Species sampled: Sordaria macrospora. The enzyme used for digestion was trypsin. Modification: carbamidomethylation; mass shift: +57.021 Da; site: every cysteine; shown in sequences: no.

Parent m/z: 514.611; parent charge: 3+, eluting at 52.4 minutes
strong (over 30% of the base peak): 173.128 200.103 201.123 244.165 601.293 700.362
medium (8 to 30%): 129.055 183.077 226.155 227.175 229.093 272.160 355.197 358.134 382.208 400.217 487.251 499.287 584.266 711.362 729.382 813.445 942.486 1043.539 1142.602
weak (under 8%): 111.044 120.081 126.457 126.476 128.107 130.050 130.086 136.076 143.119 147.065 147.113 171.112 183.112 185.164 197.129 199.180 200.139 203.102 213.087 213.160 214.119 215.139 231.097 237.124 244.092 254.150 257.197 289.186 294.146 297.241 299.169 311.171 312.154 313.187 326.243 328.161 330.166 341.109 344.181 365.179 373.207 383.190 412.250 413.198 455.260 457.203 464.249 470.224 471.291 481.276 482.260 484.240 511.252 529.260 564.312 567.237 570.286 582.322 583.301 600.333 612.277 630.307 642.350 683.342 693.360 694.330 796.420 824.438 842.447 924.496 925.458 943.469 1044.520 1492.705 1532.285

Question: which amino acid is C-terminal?
Residue: lysine (K).

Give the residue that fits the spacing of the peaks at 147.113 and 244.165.
Gap 97.052: proline (P), residue mass 97.053.

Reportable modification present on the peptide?
The answer is no.

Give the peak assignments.
y5 = 601.293; a2 = 173.128; y6 = 700.362; y2 = 244.165; b2 = 201.123; int. AQ = 200.103; y7 = 813.445; b4 = 400.217; b7-H2O = 711.362; y5-NH3 = 584.266; y8 = 942.486; y3-H2O = 355.197; y4 = 487.251; y9 = 1043.539; int. NN = 229.093; b3 = 272.160; b5 = 499.287; b7 = 729.382; y10 = 1142.602; y2-H2O = 226.155; b4-H2O = 382.208; int. NNE = 358.134; int. TE = 231.097; y1 = 147.113; b6-H2O = 582.322; int. LV-CO = 185.164; b5-H2O = 481.276; int. VTE-H2O = 312.154; b3-H2O = 254.150; int. VNNE = 457.203; int. AQV = 299.169; b2-H2O = 183.112; b5-NH3 = 482.260; b6-NH3 = 583.301; int. TE-H2O = 213.087; int. VN = 214.119; y3 = 373.207; b6 = 600.333; y4-NH3 = 470.224; y7-NH3 = 796.420; int. VNN = 328.161; int. TE-CO = 203.102; int. LAQ = 313.187; int. VTE = 330.166; a5 = 471.291; int. NE = 244.092; y8-NH3 = 925.458; int. LV = 213.160; int. TEL = 344.181; b4-NH3 = 383.190; y1-NH3 = 130.086; b9-NH3 = 924.496

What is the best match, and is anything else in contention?
SLAQVTELVNNEPK
How sure: firm, 99%

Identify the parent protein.
Protein-tyrosine-phosphatase (SMACR_08874, A0A8S8ZGP9), residues 487 to 500.

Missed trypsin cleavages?
No.

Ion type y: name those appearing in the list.
y1, y2, y3, y4, y5, y6, y7, y8, y9 and y10.

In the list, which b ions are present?
b2, b3, b4, b5, b6 and b7.